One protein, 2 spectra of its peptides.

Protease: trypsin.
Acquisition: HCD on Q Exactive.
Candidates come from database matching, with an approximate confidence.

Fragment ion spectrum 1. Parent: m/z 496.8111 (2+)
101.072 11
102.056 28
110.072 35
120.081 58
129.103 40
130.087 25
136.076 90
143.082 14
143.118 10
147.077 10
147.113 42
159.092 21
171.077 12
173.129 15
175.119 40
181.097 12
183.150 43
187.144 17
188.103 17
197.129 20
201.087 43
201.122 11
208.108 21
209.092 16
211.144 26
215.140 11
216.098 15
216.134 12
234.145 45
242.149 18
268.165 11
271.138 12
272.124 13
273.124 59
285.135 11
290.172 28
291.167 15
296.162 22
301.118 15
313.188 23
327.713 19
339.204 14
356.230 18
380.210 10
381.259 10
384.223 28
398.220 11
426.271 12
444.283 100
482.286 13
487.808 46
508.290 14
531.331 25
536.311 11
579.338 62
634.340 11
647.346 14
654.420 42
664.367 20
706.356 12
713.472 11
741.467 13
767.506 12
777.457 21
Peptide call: QPLPIPISK
How sure: 0.99
Marked peaks:
- a1, 101.072
- y1-H2O, 129.103
- y1-NH3, 130.087
- y1, 147.113
- b2-H2O, 208.108
- b2-NH3, 209.092
- y2-H2O, 216.134
- y2, 234.145
- y6++, 327.713
- b3, 339.204
- y4-H2O, 426.271
- y4, 444.283
- p-H2O++, 487.808
- b5-H2O, 531.331
- y6, 654.420
- b7-H2O, 741.467
- y7, 767.506

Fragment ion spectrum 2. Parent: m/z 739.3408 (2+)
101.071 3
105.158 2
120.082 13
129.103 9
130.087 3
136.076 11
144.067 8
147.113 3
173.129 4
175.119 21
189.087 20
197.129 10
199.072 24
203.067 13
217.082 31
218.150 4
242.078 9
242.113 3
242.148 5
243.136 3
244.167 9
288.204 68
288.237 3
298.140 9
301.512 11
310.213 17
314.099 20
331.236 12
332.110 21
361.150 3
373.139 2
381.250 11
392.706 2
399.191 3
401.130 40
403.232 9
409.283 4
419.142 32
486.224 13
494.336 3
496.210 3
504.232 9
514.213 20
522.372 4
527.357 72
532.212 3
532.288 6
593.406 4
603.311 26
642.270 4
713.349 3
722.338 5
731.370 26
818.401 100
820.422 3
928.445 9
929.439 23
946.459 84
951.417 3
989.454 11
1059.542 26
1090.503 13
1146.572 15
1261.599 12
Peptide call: DTDSLQSQAEDIR
How sure: 0.99
Marked peaks:
- immonium Q, 101.071
- y1, 175.119
- a2, 189.087
- b2-H2O, 199.072
- internal DS, 203.067
- b2, 217.082
- internal LQ, 242.148
- y2, 288.204
- b3-H2O, 314.099
- b3, 332.110
- b4-H2O, 401.130
- y3, 403.232
- b4, 419.142
- b5-H2O, 514.213
- y5, 603.311
- b6-H2O, 642.270
- y6, 731.370
- y7, 818.401
- y8-H2O, 928.445
- y8-NH3, 929.439
- y8, 946.459
- y9, 1059.542
- y10, 1146.572
- y11, 1261.599

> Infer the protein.
Microtubule actin crosslinking factor 1 (MACF1, A0A8V0Z4R2, Gallus gallus).